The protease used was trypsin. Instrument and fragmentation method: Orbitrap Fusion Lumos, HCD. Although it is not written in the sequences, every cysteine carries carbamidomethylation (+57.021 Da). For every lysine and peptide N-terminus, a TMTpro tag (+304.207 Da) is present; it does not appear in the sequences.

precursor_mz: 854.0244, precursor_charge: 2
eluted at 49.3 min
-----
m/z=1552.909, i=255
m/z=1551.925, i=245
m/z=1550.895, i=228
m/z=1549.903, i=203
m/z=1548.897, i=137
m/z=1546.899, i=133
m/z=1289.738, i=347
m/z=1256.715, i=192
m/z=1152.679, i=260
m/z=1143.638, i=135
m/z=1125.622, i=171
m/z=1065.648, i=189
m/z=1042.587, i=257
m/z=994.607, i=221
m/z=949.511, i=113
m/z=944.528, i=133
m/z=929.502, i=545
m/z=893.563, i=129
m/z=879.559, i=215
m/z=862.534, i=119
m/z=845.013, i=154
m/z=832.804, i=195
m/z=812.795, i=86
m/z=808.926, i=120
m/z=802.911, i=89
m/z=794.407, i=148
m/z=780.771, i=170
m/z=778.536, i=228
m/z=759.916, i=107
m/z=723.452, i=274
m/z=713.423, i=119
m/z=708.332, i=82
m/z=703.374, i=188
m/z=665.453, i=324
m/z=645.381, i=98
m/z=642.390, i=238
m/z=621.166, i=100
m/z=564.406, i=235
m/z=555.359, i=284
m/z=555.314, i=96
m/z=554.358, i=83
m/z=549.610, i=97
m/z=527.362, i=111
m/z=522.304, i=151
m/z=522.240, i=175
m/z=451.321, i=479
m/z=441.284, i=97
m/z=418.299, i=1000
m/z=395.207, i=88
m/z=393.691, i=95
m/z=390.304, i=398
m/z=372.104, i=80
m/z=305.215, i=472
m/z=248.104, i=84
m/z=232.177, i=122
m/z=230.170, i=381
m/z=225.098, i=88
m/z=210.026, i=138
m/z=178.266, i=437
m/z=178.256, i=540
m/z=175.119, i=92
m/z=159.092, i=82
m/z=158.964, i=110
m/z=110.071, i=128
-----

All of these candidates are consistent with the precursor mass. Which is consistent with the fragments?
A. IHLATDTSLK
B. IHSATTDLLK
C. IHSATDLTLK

C
In terms of matched b and y ions, the counts are 9 for A, 14 for B and 17 for C.

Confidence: confident, 99%
Interpreted peaks:
Imm-H	110.071
HS internal	225.098
cleaved tag	305.215
a1	390.304
b1	418.299
y1	451.321
a2	527.362
b2	555.359
y2	564.406
b3	642.390
y3	665.453
b4	713.423
y4	778.536
precursor-18^2+	845.013
y5	893.563
b6	929.502
y6	994.607
b7	1042.587
y7	1065.648
b8-18	1125.622
b8	1143.638
y8	1152.679
b9	1256.715
y9	1289.738